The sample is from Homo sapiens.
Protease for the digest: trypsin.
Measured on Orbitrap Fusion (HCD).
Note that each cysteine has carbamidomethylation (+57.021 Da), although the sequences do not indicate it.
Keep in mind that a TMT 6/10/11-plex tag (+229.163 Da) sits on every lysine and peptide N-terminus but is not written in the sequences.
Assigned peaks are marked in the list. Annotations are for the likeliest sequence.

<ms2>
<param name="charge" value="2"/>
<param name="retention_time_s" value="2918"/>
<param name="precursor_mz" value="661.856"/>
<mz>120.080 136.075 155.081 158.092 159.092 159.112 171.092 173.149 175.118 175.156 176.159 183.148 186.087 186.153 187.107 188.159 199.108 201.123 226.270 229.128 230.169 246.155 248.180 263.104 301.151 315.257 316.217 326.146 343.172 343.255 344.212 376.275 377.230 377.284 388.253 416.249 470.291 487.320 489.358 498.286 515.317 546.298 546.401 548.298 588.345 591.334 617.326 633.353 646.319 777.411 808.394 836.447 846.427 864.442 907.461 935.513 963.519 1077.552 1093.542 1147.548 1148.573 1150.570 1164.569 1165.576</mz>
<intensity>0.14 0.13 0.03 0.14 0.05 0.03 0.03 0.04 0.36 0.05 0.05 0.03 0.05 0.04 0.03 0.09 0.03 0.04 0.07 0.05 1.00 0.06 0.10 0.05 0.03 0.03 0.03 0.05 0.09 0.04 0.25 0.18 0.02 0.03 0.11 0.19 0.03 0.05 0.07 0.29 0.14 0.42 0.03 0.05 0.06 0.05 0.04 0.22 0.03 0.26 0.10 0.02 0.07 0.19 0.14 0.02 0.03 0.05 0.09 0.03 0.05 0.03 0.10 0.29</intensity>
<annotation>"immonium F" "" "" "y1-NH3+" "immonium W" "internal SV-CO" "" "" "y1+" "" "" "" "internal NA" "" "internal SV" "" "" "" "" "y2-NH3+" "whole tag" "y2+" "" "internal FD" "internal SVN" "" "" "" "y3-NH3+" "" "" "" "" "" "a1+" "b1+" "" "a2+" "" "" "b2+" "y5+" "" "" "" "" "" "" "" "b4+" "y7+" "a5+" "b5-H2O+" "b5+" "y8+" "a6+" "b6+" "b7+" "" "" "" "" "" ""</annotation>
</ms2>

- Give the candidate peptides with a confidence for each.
  WVFDSVNAR
Assignment confidence: 99%

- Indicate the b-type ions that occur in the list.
  b1, b2, b4, b5, b6 and b7.